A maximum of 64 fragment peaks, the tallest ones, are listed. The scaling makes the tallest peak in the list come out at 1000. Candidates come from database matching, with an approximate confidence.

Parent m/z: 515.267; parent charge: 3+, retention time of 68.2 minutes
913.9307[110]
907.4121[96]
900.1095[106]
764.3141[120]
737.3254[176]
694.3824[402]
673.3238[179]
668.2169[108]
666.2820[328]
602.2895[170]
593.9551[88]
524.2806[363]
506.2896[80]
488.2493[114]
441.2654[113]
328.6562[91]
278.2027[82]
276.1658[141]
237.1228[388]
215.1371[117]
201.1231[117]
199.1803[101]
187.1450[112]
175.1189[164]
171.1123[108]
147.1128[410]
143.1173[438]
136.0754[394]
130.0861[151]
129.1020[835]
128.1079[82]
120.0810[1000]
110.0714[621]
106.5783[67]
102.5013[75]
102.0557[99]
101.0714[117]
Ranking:
* AHTTLLGLANM(+15.99)ETR: almost certain
PTMs: oxidation on M11
Calculated mass: 1542.7824 Da
Share of listed intensity explained: 33%
Backbone bonds with an ion: 7 of 13
Taxon: Mus musculus
Order not fixed by the main ion series: A1-L5, N10-E12
Peak annotations:
913.9307[110] [?]
907.4121[96] [y8]
900.1095[106] [?]
764.3141[120] [?]
737.3254[176] [y6]
694.3824[402] [b7]
673.3238[179] [y6-CH4SO]
668.2169[108] [?]
666.2820[328] [y5]
602.2895[170] [y5-CH4SO]
593.9551[88] [?]
524.2806[363] [b5]
506.2896[80] [?]
488.2493[114] [?]
441.2654[113] [?]
328.6562[91] [?]
278.2027[82] [?]
276.1658[141] [y2]
237.1228[388] [?]
215.1371[117] [?]
201.1231[117] [?]
199.1803[101] [?]
187.1450[112] [?]
175.1189[164] [y1]
171.1123[108] [?]
147.1128[410] [?]
143.1173[438] [?]
136.0754[394] [?]
130.0861[151] [?]
129.1020[835] [?]
128.1079[82] [?]
120.0810[1000] [?]
110.0714[621] [imm(H)]
106.5783[67] [?]
102.5013[75] [?]
102.0557[99] [imm(E)]
101.0714[117] [?]

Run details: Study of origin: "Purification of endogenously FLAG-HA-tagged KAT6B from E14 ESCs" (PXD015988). Organism(s): Mus musculus. Endogenous KAT6B was tagged at its N-terminus with FLAG-HA by CRISPR editing in mouse E14 embryonic stem cells, and KAT6B with its associated proteins was purified from nuclear extract by anti-FLAG affinity purification to identify interaction partners. Three replicate purifications were analysed. Experimental condition: strain: E14 embryonic stem cells; material: nuclear extract; genotype: endogenous N-terminal FLAG-HA-tagged Kat6b; treatment: FLAG affinity purification, bait KAT6B; extract: anti-FLAG pull-down eluate, in-gel trypsin digest. The proteins were cleaved with trypsin. Instrument = Orbitrap Fusion Lumos; fragmentation = HCD.